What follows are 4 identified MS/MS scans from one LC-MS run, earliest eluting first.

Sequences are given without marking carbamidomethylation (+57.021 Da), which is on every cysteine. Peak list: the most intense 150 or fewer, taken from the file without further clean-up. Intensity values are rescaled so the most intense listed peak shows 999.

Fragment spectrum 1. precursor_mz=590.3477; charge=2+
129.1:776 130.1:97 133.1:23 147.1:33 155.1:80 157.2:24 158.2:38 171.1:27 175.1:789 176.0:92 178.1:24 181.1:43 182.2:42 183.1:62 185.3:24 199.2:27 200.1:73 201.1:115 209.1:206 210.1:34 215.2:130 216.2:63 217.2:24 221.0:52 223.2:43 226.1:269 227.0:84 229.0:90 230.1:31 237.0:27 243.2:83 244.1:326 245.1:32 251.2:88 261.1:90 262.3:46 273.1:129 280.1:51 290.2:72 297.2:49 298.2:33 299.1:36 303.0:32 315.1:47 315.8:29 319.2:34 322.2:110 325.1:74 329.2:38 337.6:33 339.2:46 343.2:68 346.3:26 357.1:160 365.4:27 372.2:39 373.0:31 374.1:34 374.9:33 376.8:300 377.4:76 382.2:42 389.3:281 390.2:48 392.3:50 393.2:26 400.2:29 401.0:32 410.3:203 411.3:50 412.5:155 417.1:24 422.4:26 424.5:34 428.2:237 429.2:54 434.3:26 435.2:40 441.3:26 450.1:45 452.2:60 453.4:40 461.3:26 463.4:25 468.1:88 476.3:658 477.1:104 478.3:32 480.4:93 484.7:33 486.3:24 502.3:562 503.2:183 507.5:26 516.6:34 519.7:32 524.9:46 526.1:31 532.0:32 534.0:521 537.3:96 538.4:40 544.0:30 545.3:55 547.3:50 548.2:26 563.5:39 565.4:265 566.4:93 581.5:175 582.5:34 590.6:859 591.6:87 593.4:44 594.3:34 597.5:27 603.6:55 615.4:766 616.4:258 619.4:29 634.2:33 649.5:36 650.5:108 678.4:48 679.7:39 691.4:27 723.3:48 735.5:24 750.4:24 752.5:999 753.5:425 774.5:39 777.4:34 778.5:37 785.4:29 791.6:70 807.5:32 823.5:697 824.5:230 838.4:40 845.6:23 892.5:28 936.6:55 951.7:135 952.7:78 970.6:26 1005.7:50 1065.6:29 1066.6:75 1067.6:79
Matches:
#1 IDKAHLLVDR, very high
Fragment matches:
y1-17 158.2
y1 175.1
a2 201.1
b2 229.0
y2-17 273.1
y2 290.2
a3 329.2
b3-18 339.2
b3 357.1
y3-17 372.2
y6(2+) 376.8
y3 389.3
y3 M+1 390.2
b4-18 410.3
y7(2+) 412.5
b4 428.2
b4 M+1 429.2
y8(2+) 476.3
y4 502.3
y4 M+1 503.2
y9(2+) 534.0
b5-18 547.3
b5 565.4
b5 M+1 566.4
precursor-18(2+) 581.5
y5 615.4
y5 M+1 616.4
b6 678.4
y6-17 735.5
y6 752.5
y6 M+1 753.5
b7-17 774.5
b7 791.6
y7 823.5
y7 M+1 824.5
y8 951.7
y8 M+1 952.7
b9 1005.7
y9 1066.6

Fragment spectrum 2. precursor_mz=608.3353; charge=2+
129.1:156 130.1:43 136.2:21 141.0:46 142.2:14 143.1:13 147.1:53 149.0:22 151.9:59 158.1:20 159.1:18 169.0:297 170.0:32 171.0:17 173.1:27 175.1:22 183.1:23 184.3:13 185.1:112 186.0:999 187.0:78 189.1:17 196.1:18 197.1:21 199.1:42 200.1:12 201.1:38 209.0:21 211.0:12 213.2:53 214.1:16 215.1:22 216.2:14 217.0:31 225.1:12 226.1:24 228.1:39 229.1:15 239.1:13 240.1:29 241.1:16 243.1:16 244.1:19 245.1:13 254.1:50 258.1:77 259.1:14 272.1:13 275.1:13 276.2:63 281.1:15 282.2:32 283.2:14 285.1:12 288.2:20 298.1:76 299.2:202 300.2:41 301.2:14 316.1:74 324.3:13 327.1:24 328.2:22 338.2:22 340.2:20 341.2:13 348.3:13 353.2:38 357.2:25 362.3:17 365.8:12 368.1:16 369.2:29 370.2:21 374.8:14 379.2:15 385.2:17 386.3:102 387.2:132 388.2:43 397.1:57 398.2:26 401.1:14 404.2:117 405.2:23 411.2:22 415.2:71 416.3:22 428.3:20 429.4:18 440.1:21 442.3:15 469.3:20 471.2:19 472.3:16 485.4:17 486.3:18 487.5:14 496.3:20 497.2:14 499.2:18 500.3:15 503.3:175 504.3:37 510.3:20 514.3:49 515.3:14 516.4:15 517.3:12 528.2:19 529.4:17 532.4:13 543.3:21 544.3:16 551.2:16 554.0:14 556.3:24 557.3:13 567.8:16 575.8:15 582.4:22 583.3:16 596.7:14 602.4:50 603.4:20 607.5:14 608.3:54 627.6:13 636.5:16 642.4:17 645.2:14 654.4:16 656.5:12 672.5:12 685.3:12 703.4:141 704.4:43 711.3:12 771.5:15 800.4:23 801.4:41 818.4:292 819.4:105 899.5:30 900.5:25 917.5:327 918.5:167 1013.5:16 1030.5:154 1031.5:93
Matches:
#1 GQIVDTVVQEK, very high
Fragment matches:
y1-18 129.1
y1 147.1
a2 158.1
b2-17 169.0
b2 186.0
y2-18 258.1
y2 276.2
b3-17 282.2
b3 299.2
y3-18 386.3
y3-17 387.2
y3-17 M+1 388.2
y3 404.2
y3 M+1 405.2
y4 503.3
y4 M+1 504.3
y5 602.4
y5 M+1 603.4
y6 703.4
y6 M+1 704.4
y7-18 800.4
y7-17 801.4
y7 818.4
y7 M+1 819.4
y8-18 899.5
y8 917.5
y8 M+1 918.5
y9 1030.5
y9 M+1 1031.5

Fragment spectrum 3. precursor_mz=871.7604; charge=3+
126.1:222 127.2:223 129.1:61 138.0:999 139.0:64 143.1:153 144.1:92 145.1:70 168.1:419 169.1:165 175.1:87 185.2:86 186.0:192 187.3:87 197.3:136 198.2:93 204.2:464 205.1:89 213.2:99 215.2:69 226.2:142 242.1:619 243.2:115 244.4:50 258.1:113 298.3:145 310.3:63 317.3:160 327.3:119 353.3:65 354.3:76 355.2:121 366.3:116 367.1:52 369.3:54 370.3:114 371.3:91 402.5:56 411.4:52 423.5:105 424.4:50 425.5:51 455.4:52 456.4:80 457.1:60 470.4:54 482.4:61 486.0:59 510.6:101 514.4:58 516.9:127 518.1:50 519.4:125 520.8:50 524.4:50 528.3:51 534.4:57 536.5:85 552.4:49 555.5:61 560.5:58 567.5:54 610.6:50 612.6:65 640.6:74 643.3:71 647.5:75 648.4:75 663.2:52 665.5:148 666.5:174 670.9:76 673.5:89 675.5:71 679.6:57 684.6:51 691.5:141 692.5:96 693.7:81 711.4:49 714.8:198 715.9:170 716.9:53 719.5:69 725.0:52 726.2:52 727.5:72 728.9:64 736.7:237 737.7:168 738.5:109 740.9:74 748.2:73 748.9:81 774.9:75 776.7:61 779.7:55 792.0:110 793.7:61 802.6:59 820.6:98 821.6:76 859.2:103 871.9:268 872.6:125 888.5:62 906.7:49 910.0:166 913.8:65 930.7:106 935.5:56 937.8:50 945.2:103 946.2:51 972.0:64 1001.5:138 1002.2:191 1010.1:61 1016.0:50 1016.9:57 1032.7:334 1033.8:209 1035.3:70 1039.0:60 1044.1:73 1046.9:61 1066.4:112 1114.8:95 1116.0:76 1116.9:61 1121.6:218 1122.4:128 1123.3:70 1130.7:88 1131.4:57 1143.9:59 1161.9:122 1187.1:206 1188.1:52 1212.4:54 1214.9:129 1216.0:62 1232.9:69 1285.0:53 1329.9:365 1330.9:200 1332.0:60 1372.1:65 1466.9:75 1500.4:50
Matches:
#1 AAVLQELATHLHPAEPDEGDSDAAR, very high
Fragment matches:
b2 143.1
y1 175.1
b3 242.1
y3 317.3
a4 327.3
b4 355.2
y10(2+) 516.9
y5 519.4
b6 612.6
y13(2+) 665.5
y7 or b13(2+) 691.5
y8 820.6
y16(2+) 859.2
y9 935.5
y18(2+) 945.2
y19(2+) 1001.5
y10 1032.7
y10 M+1 1033.8
y20(2+) 1066.4
y13 1329.9
y13 M+1 1330.9

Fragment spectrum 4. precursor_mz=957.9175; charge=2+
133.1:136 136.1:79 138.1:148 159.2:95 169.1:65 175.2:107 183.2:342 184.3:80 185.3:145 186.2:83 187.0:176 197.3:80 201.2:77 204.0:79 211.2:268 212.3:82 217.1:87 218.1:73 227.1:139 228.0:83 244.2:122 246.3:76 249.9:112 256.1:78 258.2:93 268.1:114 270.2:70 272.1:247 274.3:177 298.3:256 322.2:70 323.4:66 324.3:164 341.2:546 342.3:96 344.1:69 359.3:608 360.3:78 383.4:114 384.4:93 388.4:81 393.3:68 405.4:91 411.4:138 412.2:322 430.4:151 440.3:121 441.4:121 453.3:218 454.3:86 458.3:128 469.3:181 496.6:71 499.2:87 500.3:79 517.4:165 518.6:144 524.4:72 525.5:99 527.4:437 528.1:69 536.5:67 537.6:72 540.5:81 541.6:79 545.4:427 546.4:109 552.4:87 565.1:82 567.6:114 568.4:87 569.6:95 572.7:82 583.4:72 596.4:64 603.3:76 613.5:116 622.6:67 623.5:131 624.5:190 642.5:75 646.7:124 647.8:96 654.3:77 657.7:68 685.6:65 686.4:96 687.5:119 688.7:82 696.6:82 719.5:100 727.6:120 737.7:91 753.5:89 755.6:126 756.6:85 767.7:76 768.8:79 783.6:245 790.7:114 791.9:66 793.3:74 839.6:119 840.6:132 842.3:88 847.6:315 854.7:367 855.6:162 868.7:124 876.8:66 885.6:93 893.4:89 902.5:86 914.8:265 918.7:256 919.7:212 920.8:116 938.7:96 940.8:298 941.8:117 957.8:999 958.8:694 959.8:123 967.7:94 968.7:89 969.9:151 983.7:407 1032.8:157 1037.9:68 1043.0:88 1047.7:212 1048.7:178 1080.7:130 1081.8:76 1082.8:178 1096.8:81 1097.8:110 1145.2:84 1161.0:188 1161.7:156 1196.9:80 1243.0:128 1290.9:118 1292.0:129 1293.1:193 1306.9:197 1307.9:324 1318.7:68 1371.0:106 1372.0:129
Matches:
#1 [-17.0265]-QCSVSPLLEACAFM[+15.9949]M[+15.9949]R, very high
Fragment matches:
y1 175.2
a2 244.2
b2 272.1
y2 322.2
b3-18 341.2
b3 359.3
b3 M+1 360.3
a4 430.4
b4-18 440.3
b4 458.3
y3 469.3
a5 517.4
b5-18 527.4
b5 545.4
b5 M+1 546.4
b6-18 624.5
b6 642.5
y5 687.5
b7 755.6
y6 847.6
b8 868.7
y7 918.7
y8 1047.7
y8 M+1 1048.7
y9 1161.0
y11 1371.0

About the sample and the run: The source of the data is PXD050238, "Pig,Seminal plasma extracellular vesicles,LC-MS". Source species: Sus scrofa domesticus. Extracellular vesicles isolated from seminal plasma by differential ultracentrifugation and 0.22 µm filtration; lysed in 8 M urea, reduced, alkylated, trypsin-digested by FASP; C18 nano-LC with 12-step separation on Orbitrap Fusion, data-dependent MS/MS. The sample: strain: Yorkshire; material: seminal plasma extracellular vesicles; extract: ultracentrifugation-isolated vesicles, urea lysis, FASP trypsin digest. The sample was digested using trypsin. How were the spectra acquired? On Orbitrap Fusion, using HCD. Fragment masses are of low resolution, good to about 0.5 m/z.